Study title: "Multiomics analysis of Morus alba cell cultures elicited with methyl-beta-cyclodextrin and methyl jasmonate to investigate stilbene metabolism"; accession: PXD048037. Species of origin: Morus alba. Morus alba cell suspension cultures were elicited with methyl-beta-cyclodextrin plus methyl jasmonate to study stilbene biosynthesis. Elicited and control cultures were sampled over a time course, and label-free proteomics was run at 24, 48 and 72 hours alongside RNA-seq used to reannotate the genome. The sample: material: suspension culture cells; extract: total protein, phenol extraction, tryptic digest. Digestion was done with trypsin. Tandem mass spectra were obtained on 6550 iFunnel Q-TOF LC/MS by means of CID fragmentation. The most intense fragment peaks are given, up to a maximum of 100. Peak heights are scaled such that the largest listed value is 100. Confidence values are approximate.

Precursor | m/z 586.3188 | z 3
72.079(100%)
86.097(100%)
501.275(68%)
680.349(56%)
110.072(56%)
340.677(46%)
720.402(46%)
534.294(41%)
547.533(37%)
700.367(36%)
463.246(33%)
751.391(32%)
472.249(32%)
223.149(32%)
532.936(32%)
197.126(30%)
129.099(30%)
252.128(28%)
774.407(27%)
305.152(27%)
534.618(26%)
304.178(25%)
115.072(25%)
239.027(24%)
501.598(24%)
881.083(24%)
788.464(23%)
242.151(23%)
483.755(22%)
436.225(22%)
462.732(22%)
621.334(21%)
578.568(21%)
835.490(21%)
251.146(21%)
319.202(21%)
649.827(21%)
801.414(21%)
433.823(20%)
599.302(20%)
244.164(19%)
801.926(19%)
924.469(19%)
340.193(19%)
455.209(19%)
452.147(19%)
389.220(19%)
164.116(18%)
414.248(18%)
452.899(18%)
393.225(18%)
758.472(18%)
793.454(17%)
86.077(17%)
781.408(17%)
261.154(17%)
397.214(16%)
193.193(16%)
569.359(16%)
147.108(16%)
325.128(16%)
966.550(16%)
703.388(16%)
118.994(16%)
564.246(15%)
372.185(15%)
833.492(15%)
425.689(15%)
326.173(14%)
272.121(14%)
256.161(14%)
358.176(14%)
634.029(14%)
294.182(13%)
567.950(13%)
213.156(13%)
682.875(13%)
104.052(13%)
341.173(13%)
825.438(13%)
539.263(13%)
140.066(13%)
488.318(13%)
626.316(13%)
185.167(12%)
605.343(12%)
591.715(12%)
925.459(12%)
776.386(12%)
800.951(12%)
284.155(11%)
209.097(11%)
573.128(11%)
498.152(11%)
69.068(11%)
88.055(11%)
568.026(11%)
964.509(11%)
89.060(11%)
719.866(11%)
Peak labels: 261.154 y3, 472.249 y5, 680.349 y7, 340.677 y7++, 397.214 y8++, 924.469 y9, 462.732 y9++, 682.875 y13++, 751.391 y14++, 800.951 y15++, 534.294 y15+++, 256.161 b3, 393.225 b4, 621.334 b6, 720.402 b7, 833.492 b8, 964.509 b9, 700.367 b13++, 72.079 imm. V, 86.097 imm. L/I, 104.052 imm. M, 110.072 imm. H
Best match: GVVHIDVIMLAHNPGGK
Probability correct: 0.90
Theoretical neutral mass: 1755.9454 Da; Mass error: -6.2 ppm; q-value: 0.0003; Residues the ladder does not order: G1-V2, I5-D6, A11-H12, G15-K17